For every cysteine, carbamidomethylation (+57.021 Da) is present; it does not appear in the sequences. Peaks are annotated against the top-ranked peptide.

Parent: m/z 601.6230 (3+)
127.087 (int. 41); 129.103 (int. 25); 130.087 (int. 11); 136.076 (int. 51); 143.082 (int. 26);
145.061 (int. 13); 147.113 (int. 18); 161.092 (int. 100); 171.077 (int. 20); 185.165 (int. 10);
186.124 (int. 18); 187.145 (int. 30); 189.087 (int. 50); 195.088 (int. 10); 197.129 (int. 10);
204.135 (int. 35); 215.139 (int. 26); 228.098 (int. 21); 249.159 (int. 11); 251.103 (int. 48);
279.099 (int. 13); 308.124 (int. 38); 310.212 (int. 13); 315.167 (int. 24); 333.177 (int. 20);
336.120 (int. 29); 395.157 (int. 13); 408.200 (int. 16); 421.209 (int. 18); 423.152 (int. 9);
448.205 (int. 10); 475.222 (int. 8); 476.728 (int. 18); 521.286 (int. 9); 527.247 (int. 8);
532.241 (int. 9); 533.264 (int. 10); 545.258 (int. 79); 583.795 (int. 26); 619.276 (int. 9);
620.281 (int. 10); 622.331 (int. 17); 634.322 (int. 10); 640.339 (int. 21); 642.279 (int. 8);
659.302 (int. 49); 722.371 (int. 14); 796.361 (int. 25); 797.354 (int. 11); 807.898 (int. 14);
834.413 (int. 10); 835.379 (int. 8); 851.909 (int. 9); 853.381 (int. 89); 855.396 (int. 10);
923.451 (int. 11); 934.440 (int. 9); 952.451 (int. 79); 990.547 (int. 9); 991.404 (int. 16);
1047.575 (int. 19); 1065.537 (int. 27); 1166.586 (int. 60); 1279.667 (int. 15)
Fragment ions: y1 (147.113) | y2 (204.135) | y3 (333.177) | y4 (448.205) | y5 (545.258) | y6 (659.302) | y7 (796.361) | y8 (853.381) | y9 (952.451) | y9^2+ (476.728) | y10 (1065.537) | y11 (1166.586) | y11^2+ (583.795) | y12 (1279.667) | y12^2+ (640.339) | y15^2+ (807.898) | b2 (189.087) | y1-H2O (129.103) | y1-NH3 (130.087) | y2-H2O (186.124) | y3-H2O (315.167) | y5-H2O (527.247) | y6-NH3 (642.279) | y8-H2O (835.379) | y9-H2O (934.440) | b2-H2O (171.077) | b3-H2O (228.098) | b6-H2O (619.276) | a2 (161.092) | internal-SG (145.061) | internal-IT-CO (187.145) | internal-GH (195.088) | internal-IT-H2O (197.129) | internal-IT (215.139) | internal-N[Deamidated]Y-CO (251.103) | internal-N[Deamidated]Y (279.099) | internal-GN[Deamidated]Y (336.120) | internal-VGHN (408.200) | internal-SGN[Deamidated]Y (423.152) | imm Y (136.076)
Interpretation: TSGN[Deamidated]YITIVGHNPDEGK (confidence 0.90)
Mods: deamidation on N4
Chemical formula: C77H119N21O29
Theoretical neutral mass: 1801.8483 Da
Explained intensity: 76%
Bonds covered: 13 of 16
Protein match: Uncharacterized protein (FUG_LOCUS245058, A0A679NLN3)
Measured neutral mass: 1801.847 Da
Stretches of unproven order: T1-S2, G3-Y5

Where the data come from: Sample from Fusarium graminearum. Sample conditions: extract: stress granule-enriched fraction. Digestion enzyme: trypsin. Spectra were acquired on Q Exactive.